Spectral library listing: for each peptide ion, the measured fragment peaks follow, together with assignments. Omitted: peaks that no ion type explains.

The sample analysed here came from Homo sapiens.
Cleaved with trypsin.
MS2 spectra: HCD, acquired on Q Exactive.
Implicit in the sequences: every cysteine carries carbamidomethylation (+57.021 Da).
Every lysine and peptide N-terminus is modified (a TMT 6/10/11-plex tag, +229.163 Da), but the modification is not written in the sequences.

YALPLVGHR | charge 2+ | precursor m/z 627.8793
mz:110.072 i:36 annotation:immonium H
mz:112.087 i:4 annotation:immonium R-NH3
mz:158.093 i:8 annotation:y1-NH3
mz:175.119 i:29 annotation:y1
mz:230.171 i:100 annotation:cleaved tag
mz:295.152 i:5 annotation:y2-NH3
mz:352.172 i:7 annotation:y3-NH3
mz:365.240 i:7 annotation:a1
mz:369.203 i:4 annotation:y3
mz:393.234 i:12 annotation:b1
mz:436.277 i:5 annotation:a2
mz:464.272 i:22 annotation:b2
mz:549.362 i:5 annotation:a3
mz:577.356 i:25 annotation:b3
mz:661.380 i:5 annotation:y6-NH3
mz:678.406 i:12 annotation:y6
mz:787.494 i:8 annotation:b5
mz:791.491 i:3 annotation:y7
mz:862.529 i:9 annotation:y8
mz:886.569 i:3 annotation:b6
mz:943.579 i:5 annotation:b7
Est. probability: 99%

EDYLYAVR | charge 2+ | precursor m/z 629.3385
mz:102.056 i:19 annotation:immonium E
mz:112.087 i:14 annotation:immonium R-NH3
mz:136.076 i:46 annotation:immonium Y
mz:158.093 i:25 annotation:y1-NH3
mz:175.119 i:85 annotation:y1
mz:230.171 i:100 annotation:cleaved tag
mz:331.218 i:30 annotation:a1
mz:359.214 i:15 annotation:b1
mz:474.239 i:18 annotation:b2
mz:637.304 i:17 annotation:b3
mz:750.383 i:25 annotation:b4
mz:784.434 i:18 annotation:y6
mz:913.442 i:15 annotation:b5
mz:984.485 i:13 annotation:b6
Est. probability: 99%